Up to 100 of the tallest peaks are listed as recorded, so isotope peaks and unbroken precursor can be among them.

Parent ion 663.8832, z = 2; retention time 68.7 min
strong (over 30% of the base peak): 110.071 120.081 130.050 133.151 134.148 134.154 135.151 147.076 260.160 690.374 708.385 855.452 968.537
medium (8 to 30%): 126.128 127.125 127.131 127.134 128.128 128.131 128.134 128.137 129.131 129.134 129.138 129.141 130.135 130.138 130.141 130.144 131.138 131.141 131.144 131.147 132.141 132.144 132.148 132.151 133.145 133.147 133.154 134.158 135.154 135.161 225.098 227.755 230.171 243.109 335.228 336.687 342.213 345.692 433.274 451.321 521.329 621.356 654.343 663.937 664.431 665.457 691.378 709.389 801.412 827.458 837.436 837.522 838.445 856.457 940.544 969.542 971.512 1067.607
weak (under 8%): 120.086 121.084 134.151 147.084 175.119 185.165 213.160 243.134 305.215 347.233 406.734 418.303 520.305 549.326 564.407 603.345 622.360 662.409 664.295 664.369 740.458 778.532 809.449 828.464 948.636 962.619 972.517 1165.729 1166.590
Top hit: (+304.21)-QSTSFLVLQ
Match confidence: very high, 99%
Alternative assignments: n/a
Mods: a TMTpro tag on the N-terminus
Formula: C54[13C]7H100N12[15N]2O18
Precursor error: +0.2 ppm
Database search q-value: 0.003
Precursor neutral mass: 1325.752 Da
Cleavage: one end was not made by the enzyme
Ions assigned:
immonium F 120.081
immonium F 13C 121.084
reporter 126.128
reporter 127.125
reporter 127.131
reporter 127.134
reporter 128.128
reporter 128.131
reporter 128.134
reporter 128.137
reporter 129.131
reporter 129.134
reporter 129.138
reporter 129.141
reporter 130.135
reporter 130.138
reporter 130.141
reporter 130.144
reporter 131.138
reporter 131.141
reporter 131.144
reporter 131.147
reporter 132.141
reporter 132.144
reporter 132.148
reporter 132.151
reporter 133.145
reporter 133.147
reporter 133.151
reporter 133.154
reporter 134.148
reporter 134.151
reporter 134.154
reporter 134.158
reporter 135.151
reporter 135.154
reporter 135.161
y1 147.076
internal-LV-CO 185.165
internal-LV 213.160
y2-NH3 243.134
y2 260.160
tag ion 305.215
b1 433.274
b2 520.305
b3-H2O 603.345
b3 621.356
b3 13C 622.360
b4-H2O 690.374
b4-H2O 13C 691.378
b4 708.385
b4 13C 709.389
a5 827.458
a5 13C 828.464
b5-H2O 837.436
b5-H2O 13C 838.445
b5 855.452
b5 13C 856.457
a6 940.544
b6 968.537
b6 13C 969.542
b7 1067.607

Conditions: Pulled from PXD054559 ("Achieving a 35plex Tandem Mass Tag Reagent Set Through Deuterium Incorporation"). Organism: Homo sapiens. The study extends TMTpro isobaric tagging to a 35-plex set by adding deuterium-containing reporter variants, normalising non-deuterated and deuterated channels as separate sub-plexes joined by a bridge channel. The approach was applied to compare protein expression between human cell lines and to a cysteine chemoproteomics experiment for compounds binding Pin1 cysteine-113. The sample: material: cells. Enzyme used for proteolysis: trypsin. Fragmentation by HCD.